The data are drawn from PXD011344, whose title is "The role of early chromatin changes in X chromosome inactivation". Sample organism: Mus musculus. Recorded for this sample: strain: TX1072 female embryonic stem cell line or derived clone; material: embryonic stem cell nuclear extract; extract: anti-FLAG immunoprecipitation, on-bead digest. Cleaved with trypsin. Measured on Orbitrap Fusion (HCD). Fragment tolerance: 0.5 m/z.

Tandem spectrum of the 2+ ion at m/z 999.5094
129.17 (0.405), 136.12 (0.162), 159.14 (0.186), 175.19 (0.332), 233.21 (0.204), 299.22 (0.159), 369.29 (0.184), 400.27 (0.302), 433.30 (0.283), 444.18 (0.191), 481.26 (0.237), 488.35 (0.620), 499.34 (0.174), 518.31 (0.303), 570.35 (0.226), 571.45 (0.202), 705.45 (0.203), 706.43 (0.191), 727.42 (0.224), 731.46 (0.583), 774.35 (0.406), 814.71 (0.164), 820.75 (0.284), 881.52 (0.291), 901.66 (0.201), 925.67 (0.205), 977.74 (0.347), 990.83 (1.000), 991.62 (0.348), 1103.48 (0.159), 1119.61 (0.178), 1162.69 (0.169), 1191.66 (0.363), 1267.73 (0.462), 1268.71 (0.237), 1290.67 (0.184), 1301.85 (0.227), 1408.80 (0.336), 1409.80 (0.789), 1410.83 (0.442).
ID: RTSSIADEGTYTLDSILR
Assignment confidence: 0.60
Neutral mass: 1997.004 Da
Peak identities:
129.17  a1
136.12  imm Y
175.19  y1
488.35  y4
727.42  y13²⁺
731.46  b7
990.83  precursor-H2O²⁺
1267.73  y11
1268.71  y11 13C